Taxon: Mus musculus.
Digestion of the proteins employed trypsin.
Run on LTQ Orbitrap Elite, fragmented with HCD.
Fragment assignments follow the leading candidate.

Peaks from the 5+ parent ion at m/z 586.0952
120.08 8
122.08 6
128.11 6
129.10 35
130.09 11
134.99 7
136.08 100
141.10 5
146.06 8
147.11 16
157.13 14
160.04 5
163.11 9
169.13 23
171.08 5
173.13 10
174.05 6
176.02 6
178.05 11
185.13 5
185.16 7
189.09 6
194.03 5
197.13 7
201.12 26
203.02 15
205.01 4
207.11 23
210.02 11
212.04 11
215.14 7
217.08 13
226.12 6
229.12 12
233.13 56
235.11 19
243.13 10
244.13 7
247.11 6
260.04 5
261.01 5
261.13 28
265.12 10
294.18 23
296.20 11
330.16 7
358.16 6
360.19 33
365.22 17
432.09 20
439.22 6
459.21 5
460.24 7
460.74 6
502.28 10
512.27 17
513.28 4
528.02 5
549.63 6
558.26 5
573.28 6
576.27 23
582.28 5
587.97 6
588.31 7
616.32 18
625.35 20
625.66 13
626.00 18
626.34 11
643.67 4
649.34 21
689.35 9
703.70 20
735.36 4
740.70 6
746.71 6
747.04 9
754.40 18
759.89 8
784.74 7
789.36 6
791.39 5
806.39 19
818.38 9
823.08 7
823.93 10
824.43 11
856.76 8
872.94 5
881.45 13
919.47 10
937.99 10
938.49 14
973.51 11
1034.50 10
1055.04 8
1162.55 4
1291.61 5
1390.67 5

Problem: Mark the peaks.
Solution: 136.08 is imm Y | 233.13 is a2+ | 129.10 is y1-H2O+ | 360.19 is b3+ | 261.13 is b2+ | 201.12 is int VT | 294.18 is y2+ | 207.11 is int YA-CO | 576.27 is b5+ | 649.34 is y16+++ | 703.70 is y17+++ | 625.35 is b6-CH4SO+ | 806.39 is y6+ | 235.11 is int YA | 616.32 is y5+ | 626.00 is y15+++ isotope | 754.40 is b7-CH4SO+ | 512.27 is b5-CH4SO+ | 365.22 is y3+ | 147.11 is y1+ | 157.13 is int AL-CO | 938.49 is y15++ isotope | 625.66 is y15+++ | 217.08 is int TD | 881.45 is y14++ | 229.12 is int DL | 973.51 is y16++ | 130.09 is y1-NH3+ | 824.43 is y13++ isotope | 296.20 is b3-CH4SO+ | 919.47 is y7+ | 243.13 is int LE | 1034.50 is y8+ | 173.13 is int VT-CO | 823.93 is y13++ | 502.28 is y4+ | 937.99 is y15++ | 747.04 is y18+++ isotope | 689.35 is b6+ | 759.89 is y12++ | 120.08 is imm F | 1055.04 is y17++ | 588.31 is y14+++ isotope | 460.24 is y7++ | 197.13 is b2-CH4SO+ | 244.13 is int DK | 215.14 is int LE-CO | 330.16 is int TDL | 549.63 is y13+++ | 189.09 is int TD-CO | 587.97 is y14+++ | 789.36 is y6-NH3+ | 746.71 is y18+++ | 358.16 is int DLE | 872.94 is y14-NH3++ | 1390.67 is y11+ | 1291.61 is y10+ | 459.21 is int TDLE | 558.26 is b5-H2O+ | 185.13 is int AL | 1162.55 is y9+

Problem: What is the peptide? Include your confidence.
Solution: M[Oxidation]LVTDLEYALDKKVEQDLW[Trp->Kynurenin]NHAFK
Reliability: 0.90
Could also be: none

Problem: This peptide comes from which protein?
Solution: Nonsense-mediated mRNA decay factor SMG7 (Smg7, Q5RJH6), residues 43 to 66.

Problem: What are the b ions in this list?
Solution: b2, b3, b5 and b6.